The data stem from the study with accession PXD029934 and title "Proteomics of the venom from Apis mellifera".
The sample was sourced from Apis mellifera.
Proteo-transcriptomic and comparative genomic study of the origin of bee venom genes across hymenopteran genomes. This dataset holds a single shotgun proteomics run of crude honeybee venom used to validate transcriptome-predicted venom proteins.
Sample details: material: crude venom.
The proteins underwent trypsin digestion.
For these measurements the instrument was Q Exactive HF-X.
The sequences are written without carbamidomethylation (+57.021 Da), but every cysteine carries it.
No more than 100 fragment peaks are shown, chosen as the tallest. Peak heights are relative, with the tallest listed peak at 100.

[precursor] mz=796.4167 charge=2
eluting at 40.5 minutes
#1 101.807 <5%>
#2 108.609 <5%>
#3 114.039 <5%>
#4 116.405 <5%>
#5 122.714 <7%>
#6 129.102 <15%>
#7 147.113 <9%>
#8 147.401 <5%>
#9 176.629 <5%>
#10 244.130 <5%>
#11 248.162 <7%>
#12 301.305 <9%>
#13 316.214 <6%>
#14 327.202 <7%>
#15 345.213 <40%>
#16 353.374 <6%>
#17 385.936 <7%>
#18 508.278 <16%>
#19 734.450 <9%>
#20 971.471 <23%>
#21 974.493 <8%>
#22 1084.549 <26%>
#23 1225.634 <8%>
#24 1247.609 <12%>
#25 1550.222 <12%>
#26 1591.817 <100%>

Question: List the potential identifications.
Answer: KDEVQEEIIYPTK [99%]

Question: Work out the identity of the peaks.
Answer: precursor 1591.817 | y(3) 345.213 | b(9) 1084.549 | b(8) 971.471 | y(4) 508.278 | y(1)-H2O 129.102 | b(10) 1247.609 | y(6) 734.450 | y(1) 147.113 | y(3)-H2O 327.202 | y(2) 248.162 | b(2) 244.130